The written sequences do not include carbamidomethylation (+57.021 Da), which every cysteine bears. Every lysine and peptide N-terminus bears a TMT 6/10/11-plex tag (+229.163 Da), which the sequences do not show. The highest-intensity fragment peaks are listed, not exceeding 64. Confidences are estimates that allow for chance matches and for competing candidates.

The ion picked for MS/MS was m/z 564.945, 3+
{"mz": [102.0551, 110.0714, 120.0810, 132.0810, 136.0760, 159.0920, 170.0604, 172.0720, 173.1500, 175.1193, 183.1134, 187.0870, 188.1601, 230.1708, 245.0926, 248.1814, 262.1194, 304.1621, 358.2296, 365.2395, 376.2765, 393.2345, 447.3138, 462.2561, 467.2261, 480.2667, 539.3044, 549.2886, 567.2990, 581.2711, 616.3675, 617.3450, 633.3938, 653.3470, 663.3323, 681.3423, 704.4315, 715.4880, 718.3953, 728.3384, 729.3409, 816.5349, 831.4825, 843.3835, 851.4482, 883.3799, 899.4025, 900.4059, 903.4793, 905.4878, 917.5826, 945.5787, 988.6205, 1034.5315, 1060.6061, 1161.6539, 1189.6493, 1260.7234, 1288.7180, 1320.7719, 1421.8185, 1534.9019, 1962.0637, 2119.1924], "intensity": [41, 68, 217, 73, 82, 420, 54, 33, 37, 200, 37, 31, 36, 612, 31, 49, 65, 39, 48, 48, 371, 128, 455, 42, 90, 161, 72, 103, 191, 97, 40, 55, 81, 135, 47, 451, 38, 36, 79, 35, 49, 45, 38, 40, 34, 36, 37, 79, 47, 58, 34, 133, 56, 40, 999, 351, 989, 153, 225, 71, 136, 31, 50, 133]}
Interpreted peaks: 102.0551 -> Imm-E; 120.0810 -> Imm-F; 136.0760 -> Imm-Y; 175.1193 -> y1; 230.1708 -> tag ion; 304.1621 -> y2; 365.2395 -> a1; 393.2345 -> b1; 462.2561 -> b2-H2O; 467.2261 -> y3; 480.2667 -> b2; 539.3044 -> a3; 549.2886 -> b3-H2O; 567.2990 -> b3; 581.2711 -> y4; 653.3470 -> a4; 663.3323 -> b4-H2O; 681.3423 -> b4; 728.3384 -> y5; 851.4482 -> b6; 899.4025 -> y7
First choice: YSSNLGNFNYER, probability 0.99
Mods: only the fixed ones | Molecular formula: C72[13C]4H110N19[15N]O24 | Calculated monoisotopic mass: 1691.8106 Da | Bond coverage: 11 of 11 | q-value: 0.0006

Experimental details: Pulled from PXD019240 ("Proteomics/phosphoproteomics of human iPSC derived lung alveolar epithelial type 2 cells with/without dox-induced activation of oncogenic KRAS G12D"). The biological source of the sample is Homo sapiens. Sample conditions: strain: iPSC line with NKX2-1 GFP and SFTPC tdTomato reporters; material: iPSC-derived alveolar epithelial type 2 cells; genotype: doxycycline-inducible KRAS G12D in AAVS1; extract: whole proteome; tmt mix: doxycycline vs vehicle. The digesting enzyme was trypsin. These spectra were measured on Q Exactive HF-X. These are deconvoluted peaks, so an ion of higher charge, the precursor included, can appear at its 1+ m/z.